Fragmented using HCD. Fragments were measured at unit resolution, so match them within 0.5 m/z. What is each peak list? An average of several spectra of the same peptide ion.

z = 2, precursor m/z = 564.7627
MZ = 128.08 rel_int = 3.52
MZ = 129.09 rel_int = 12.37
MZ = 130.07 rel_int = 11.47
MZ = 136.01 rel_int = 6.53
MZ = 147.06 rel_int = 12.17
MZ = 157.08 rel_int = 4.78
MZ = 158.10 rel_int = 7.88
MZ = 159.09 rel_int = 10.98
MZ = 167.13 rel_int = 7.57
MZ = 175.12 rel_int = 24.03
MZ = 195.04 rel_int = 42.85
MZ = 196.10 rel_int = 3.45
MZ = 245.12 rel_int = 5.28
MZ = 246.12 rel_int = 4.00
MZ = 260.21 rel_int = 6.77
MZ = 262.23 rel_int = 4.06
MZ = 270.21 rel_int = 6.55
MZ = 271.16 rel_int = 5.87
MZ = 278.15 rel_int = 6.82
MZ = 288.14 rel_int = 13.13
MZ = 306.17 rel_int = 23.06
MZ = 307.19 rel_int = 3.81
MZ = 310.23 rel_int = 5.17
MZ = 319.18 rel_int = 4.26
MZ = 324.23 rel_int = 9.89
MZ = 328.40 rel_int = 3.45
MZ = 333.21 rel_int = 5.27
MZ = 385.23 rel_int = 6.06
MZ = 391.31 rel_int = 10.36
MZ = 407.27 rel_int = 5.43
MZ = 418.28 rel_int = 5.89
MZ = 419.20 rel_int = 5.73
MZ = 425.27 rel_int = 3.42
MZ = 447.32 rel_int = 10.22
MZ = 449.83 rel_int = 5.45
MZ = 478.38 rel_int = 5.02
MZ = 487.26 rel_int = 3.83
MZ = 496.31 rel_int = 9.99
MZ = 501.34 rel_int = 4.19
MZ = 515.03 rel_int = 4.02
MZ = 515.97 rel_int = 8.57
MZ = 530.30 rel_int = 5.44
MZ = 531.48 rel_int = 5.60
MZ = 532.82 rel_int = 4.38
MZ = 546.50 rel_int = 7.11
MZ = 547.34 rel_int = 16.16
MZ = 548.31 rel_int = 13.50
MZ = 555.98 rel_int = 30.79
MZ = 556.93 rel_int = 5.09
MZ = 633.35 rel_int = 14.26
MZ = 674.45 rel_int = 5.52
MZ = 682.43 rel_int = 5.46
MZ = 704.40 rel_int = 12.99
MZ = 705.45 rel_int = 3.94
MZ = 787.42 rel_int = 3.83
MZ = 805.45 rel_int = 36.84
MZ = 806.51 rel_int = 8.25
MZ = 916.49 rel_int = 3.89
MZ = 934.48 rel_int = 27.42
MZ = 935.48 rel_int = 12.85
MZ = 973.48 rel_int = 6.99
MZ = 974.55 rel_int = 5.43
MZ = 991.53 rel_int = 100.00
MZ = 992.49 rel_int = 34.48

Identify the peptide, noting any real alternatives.
* HGETAWNASR - near certain, 99%

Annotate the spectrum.
157.08 = y1-H2O | 158.10 = y1-NH3 | 159.09 = imm. W | 167.13 = a2 | 175.12 = y1 | 195.04 = b2 | 245.12 = y2-NH3 | 262.23 = y2 | 306.17 = b3-H2O | 324.23 = b3 | 333.21 = y3 | 407.27 = b4-H2O | 425.27 = b4 | 447.32 = y4 | 496.31 = b5 | 555.98 = prec-H2O²⁺ | 633.35 = y5 | 682.43 = b6 | 704.40 = y6 | 705.45 = y6 13C | 787.42 = y7-H2O | 805.45 = y7 | 806.51 = y7 13C | 916.49 = y8-H2O | 934.48 = y8 | 935.48 = y8 13C | 973.48 = y9-H2O | 991.53 = y9 | 992.49 = y9 13C